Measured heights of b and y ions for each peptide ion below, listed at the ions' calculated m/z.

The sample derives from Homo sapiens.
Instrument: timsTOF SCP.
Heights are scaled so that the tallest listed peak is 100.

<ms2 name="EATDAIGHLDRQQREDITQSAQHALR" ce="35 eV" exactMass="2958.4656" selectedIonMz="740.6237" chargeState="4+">
<mass>288.203 302.135 359.240 391.717 417.162 488.199 496.299 506.270 562.812 601.283 624.358 695.395 718.350 782.427 795.363 910.485 969.007 1025.501 1124.617 1133.046 1168.565</mass>
<RelativeIntensity>38 32 46 51 32 46 36 39 49 19 100 23 44 49 33 16 36 28 16 55 39</RelativeIntensity>
<ion>"y2+" "b3+" "y3+" "y7++" "b4+" "b5+" "y4+" "y9++" "y10++" "b6+" "y5+" "y6+" "b13++" "y7+" "b8+" "y8+" "y16++" "b18++" "y10+" "b20++" "b21++"</ion>
</ms2>

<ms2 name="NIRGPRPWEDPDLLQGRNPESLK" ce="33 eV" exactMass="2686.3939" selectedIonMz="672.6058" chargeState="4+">
<mass>347.229 347.709 384.235 514.778 553.796 573.324 611.310 627.862 687.367 717.350 733.902 773.892 830.434 843.468 894.463 900.490 997.503</mass>
<RelativeIntensity>47 99 53 81 64 37 89 55 20 63 100 74 63 19 46 33 30</RelativeIntensity>
<ion>"y3+" "b6++" "b3+" "y9++" "b9++" "y5+" "b10++" "y11++" "y6+" "b12++" "y13++" "b13++" "b14++" "y7+" "b15++" "y8+" "y17++"</ion>
</ms2>

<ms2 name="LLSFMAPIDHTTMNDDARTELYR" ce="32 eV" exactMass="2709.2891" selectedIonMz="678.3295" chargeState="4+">
<mass>314.207 454.751 742.844 793.367 861.897 975.952 1024.479 1059.997</mass>
<RelativeIntensity>72 90 72 80 57 100 70 52</RelativeIntensity>
<ion>"b3+" "y7++" "y12++" "y13++" "y14++" "y16++" "y17++" "y18++"</ion>
</ms2>

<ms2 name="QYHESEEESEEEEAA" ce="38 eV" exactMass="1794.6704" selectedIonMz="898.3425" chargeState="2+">
<mass>548.220 645.263 677.262 764.294 774.305 893.337 1032.391 1248.465 1377.508</mass>
<RelativeIntensity>94 26 64 56 64 84 11 71 100</RelativeIntensity>
<ion>"y5+" "b5+" "y6+" "y7+" "b6+" "y8+" "b8+" "b10+" "b11+"</ion>
</ms2>

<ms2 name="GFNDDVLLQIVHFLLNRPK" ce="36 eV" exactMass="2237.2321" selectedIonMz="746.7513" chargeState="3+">
<mass>319.140 400.267 434.167 512.806 514.310 549.194 562.340 618.882 627.394 648.262 682.912 739.454 740.478 761.346 795.996 845.530 874.430 887.546 903.043 960.557 1017.578 1024.605</mass>
<RelativeIntensity>35 43 57 54 25 40 69 74 20 37 100 58 34 13 66 50 4 41 69 50 95 37</RelativeIntensity>
<ion>"b3+" "y3+" "b4+" "y8++" "y4+" "b5+" "y9++" "y10++" "y5+" "b6+" "y11++" "y12++" "y6+" "b7+" "y13++" "y14++" "b8+" "y7+" "y15++" "y16++" "y17++" "y8+"</ion>
</ms2>

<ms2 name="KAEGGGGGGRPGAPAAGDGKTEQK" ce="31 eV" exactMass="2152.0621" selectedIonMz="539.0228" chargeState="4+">
<mass>275.171 279.138 317.182 329.182 345.693 386.203 403.206 404.214 414.210 431.717 443.225 462.736 467.235 491.247 500.246 502.754 505.262 526.765 551.280 557.268 575.292 586.799 610.810 614.289 615.310 633.357 646.329 663.836 671.311 674.839 690.378 732.353 741.887 760.864 770.397 798.908 805.405 824.911 827.412 827.419 855.930 862.427 875.435 884.440 912.951 924.465 933.464 939.956 977.472 981.486 1004.501 1052.523 1101.553 1229.612 1326.665</mass>
<RelativeIntensity>14 6 9 20 53 15 9 29 5 31 9 6 29 32 17 1 32 32 11 5 17 12 100 14 10 18 14 7 7 16 13 33 8 13 7 6 38 9 27 12 13 46 11 8 35 6 26 7 5 8 16 6 8 6 2</RelativeIntensity>
<ion>"y2+" "b7++" "y5++" "b3+" "y6++" "b4+" "y7++" "y3+" "b10++" "y8++" "b5+" "b11++" "y9++" "b12++" "b6+" "y10++" "y4+" "b13++" "y11++" "b7+" "b14++" "y12++" "b15++" "b8+" "y13++" "y5+" "b16++" "y14++" "b9+" "b17++" "y6+" "b18++" "y15++" "b19++" "y16++" "y17++" "y7+" "b20++" "b10+" "y18++" "y19++" "y8+" "b21++" "y20++" "y21++" "b11+" "y9+" "b22++" "y22++" "b12+" "y10+" "b13+" "y11+" "y13+" "y14+"</ion>
</ms2>

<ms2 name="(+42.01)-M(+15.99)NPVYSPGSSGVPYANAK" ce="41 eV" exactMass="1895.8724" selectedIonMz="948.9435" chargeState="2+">
<mass>304.096 332.193 401.149 500.217 663.281 663.346 750.313 819.436 906.468 993.500 1147.574 1234.541 1234.606</mass>
<RelativeIntensity>73 100 85 75 51 58 46 78 64 17 97 51 93</RelativeIntensity>
<ion>"b2+" "y3+" "b3+" "b4+" "b5+" "y6+" "b6+" "y8+" "y9+" "y10+" "y12+" "b12+" "y13+"</ion>
</ms2>

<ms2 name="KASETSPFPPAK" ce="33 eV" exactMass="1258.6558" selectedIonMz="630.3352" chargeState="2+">
<mass>315.203 412.255 416.214 517.262 559.324 604.294 656.377 701.346 743.409 848.415 945.468 973.499 1060.531</mass>
<RelativeIntensity>56 100 48 21 22 49 33 27 21 32 27 47 35</RelativeIntensity>
<ion>"y3+" "y4+" "b4+" "b5+" "y5+" "b6+" "y6+" "b7+" "y7+" "b8+" "b9+" "y9+" "y10+"</ion>
</ms2>

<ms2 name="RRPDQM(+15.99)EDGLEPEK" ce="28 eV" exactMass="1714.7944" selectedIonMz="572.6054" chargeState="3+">
<mass>276.155 373.208 522.730 525.289 596.264 672.304 785.352 787.383 916.426 1044.453 1191.520</mass>
<RelativeIntensity>37 58 60 65 57 100 45 26 30 19 24</RelativeIntensity>
<ion>"y2+" "y3+" "b8++" "b4+" "y10++" "b11++" "b13++" "y7+" "y8+" "b8+" "y10+"</ion>
</ms2>

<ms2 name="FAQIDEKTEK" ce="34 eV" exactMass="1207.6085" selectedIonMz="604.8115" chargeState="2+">
<mass>347.171 460.255 505.298 634.341 749.368 832.420 862.452 933.468 990.510 1061.547 1062.510</mass>
<RelativeIntensity>95 93 74 70 84 50 62 57 65 100 8</RelativeIntensity>
<ion>"b3+" "b4+" "y4+" "y5+" "y6+" "b7+" "y7+" "b8+" "y8+" "y9+" "b9+"</ion>
</ms2>

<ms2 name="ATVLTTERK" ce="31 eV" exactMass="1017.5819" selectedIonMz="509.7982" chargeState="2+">
<mass>272.160 303.214 385.245 432.257 486.292 533.304 634.352 747.436 846.504 872.484 947.552</mass>
<RelativeIntensity>15 14 20 11 9 40 100 47 11 12 8</RelativeIntensity>
<ion>"b3+" "y2+" "b4+" "y3+" "b5+" "y4+" "y5+" "y6+" "y7+" "b8+" "y8+"</ion>
</ms2>